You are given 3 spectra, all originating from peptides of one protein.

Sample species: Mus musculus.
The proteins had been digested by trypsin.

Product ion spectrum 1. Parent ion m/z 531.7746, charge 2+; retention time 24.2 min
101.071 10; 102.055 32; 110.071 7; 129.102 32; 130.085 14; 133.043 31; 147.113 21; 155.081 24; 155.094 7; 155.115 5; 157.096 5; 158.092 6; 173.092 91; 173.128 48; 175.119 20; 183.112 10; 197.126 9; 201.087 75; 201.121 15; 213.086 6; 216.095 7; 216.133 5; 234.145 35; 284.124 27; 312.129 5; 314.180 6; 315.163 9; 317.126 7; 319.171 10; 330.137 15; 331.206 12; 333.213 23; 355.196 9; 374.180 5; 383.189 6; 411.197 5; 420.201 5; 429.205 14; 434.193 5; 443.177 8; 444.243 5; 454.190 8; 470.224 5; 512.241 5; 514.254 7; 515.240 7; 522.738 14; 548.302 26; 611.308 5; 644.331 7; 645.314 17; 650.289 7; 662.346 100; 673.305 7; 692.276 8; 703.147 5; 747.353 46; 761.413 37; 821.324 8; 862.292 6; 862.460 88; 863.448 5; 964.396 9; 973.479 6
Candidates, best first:
1) AETVNSQVSK (0.99)
Peak annotations: y6 (662.346), a2 (173.092), y8 (862.460), b2 (201.087), int(TV-CO) (173.128), y7 (761.413), y2 (234.145), y1-H2O (129.102), immonium E (102.055), b3-H2O (284.124), y5 (548.302), y3 (333.213), y1 (147.113), y6-NH3 (645.314), int(TV) (201.121), y1-NH3 (130.085), immonium Q (101.071), int(TV-H2O) (183.112), int(TVN) (315.163), y6-H2O (644.331), b5 (515.240), b4-H2O (383.189), y2-H2O (216.133), y4-NH3 (444.243)

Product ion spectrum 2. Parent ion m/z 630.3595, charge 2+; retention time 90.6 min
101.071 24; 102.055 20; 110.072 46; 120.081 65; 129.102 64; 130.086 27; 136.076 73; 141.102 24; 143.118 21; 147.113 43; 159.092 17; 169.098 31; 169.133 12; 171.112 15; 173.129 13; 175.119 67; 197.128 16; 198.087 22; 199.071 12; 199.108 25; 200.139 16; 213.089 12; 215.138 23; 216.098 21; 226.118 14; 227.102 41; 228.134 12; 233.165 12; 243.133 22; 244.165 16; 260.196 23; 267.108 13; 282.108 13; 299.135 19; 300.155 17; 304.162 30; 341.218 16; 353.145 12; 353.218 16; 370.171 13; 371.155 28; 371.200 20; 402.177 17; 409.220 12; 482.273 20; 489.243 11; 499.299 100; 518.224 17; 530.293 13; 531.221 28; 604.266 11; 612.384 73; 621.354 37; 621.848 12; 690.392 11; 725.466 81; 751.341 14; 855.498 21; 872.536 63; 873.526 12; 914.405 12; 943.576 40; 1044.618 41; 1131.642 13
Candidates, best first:
1) QSTAFIIPVQR (0.99)
Peak annotations: y4 (499.299), y6 (725.466), y5 (612.384), y1 (175.119), immonium F (120.081), y7 (872.536), y9 (1044.618), y8 (943.576), p-H2O++ (621.354), b4-NH3 (371.155), a1 (101.071), b2-H2O (198.087), b2 (216.098), y7-NH3 (855.498), y4-NH3 (482.273), b3-H2O (299.135), b5-NH3 (518.224), int(VQ-CO) (200.139), int(PV) (197.128), b4-H2O (370.171), y10 (1131.642), b2-NH3 (199.071), p-NH3++ (621.848), int(VQ) (228.134), int(PV-CO) (169.133)

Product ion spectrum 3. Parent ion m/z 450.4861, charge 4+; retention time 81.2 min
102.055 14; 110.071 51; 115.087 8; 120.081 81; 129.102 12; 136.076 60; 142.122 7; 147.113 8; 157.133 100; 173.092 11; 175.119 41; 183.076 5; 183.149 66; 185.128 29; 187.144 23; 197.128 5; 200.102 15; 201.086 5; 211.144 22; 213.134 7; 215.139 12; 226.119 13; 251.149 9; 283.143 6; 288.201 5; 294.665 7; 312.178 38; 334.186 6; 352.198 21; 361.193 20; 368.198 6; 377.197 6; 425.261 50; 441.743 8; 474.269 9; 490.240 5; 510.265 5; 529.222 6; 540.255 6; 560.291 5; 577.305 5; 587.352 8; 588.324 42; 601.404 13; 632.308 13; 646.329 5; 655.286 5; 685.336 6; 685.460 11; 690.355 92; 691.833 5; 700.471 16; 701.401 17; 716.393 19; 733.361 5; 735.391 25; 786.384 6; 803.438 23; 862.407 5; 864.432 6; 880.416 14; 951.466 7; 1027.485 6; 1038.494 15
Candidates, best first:
1) ALTLHPQSSEFYIHR (0.99)
Peak annotations: a2 (157.133), immonium F (120.081), immonium Y (136.076), immonium H (110.071), y3 (425.261), y4 (588.324), y1 (175.119), y2 (312.178), b2 (185.128), y5 (735.391), int(LT-CO) (187.144), int(TLH) (352.198), y8 (1038.494), immonium E (102.055), y10++ (632.308), int(PQ) (226.119), int(LT) (215.139), int(LH) (251.149), y4++ (294.665), y7 (951.466), y3++ (213.134), y5++ (368.198), y6 (864.432), int(PQSSE) (529.222), int(TLH-H2O) (334.186), y11-H2O++ (691.833), int(LT-H2O) (197.128)

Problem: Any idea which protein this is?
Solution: Fc receptor-like protein 5 (Fcrl5, Q68SN8).

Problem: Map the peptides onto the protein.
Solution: ALTLHPQSSEFYIHR (156-170), AETVNSQVSK (279-288), QSTAFIIPVQR (289-299).

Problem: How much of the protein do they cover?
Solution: The peptides cover 36 of the 596 residues, i.e. 6%.